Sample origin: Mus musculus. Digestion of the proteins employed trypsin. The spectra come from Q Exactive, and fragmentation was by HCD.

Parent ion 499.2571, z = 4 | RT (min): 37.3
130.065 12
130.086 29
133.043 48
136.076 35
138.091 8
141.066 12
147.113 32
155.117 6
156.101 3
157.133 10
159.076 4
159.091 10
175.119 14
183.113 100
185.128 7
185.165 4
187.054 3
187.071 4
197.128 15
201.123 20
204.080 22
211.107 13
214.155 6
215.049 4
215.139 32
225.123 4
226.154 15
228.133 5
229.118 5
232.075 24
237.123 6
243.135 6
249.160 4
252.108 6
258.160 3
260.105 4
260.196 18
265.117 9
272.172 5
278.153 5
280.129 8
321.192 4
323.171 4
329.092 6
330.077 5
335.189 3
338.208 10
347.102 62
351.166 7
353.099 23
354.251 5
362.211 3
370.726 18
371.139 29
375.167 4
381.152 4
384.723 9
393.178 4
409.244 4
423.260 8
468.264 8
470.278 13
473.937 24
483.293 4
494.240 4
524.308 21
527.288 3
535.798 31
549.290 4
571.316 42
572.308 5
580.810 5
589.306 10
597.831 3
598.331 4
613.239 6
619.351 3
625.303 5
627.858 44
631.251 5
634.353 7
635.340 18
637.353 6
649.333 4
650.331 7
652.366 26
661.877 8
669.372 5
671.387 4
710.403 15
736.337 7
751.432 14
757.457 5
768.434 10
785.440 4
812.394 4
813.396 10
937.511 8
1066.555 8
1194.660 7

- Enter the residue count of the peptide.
  Length: 16 residues.

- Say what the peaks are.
  147.113	y1
260.196	y2
423.260	y3
524.308	y4
652.366	y5
751.432	y6
937.511	y7
1066.555	y8
1194.660	y9
597.831	y9^2
661.877	y10^2
710.403	y11^2
473.937	y11^3
589.306	y14^3
229.118	b2
130.086	y1-17
634.353	y5-18
635.340	y5-17
211.107	b2-18
371.139	b3-18
201.123	a2
347.102	int. C[Carbamidomethyl]AD
354.251	int. PKK
375.167	int. QTY-18
393.178	int. QTY
483.293	int. PKKE
669.372	int. PKKEW
768.434	int. PKKEWV
133.043	imm. C(cam)
136.076	imm. Y
159.091	imm. W
598.331	y9^2 isotope

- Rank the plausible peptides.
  {"EVC[Carbamidomethyl]ADPKKEWVQTYIK": "99%"}